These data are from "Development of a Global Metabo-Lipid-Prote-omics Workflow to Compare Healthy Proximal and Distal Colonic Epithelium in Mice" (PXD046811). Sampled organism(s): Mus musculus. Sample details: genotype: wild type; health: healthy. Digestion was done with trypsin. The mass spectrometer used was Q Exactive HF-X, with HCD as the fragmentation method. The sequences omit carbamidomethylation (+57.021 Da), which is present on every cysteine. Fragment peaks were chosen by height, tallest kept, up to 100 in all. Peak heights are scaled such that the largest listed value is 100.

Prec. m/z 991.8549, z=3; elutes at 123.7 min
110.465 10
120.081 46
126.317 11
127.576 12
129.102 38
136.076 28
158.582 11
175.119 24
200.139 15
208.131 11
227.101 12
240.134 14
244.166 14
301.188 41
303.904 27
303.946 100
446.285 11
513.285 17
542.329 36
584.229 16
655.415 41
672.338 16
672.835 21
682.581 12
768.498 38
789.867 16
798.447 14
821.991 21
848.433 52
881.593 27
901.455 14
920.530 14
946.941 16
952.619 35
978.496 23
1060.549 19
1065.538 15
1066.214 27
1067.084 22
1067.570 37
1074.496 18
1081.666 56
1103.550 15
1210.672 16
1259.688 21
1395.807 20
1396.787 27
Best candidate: KLGLCEFPENDQFSNLEALLIQIGPK (fairly high)
Bond coverage: 9 of 25; Residues the ladder does not order: K1-F7, P8-F13, S14-L16, A18-L19, Q22-I23, P25-K26
Annotation:
120.081,immonium F
129.102,y(1)-H2O
244.166,y(2)
301.188,y(3)
542.329,y(5)
584.229,int. PENDQ
655.415,y(6)
768.498,y(7)
789.867,b(13)++
848.433,b(7)
946.941,b(16)++
952.619,y(9)
1081.666,y(10)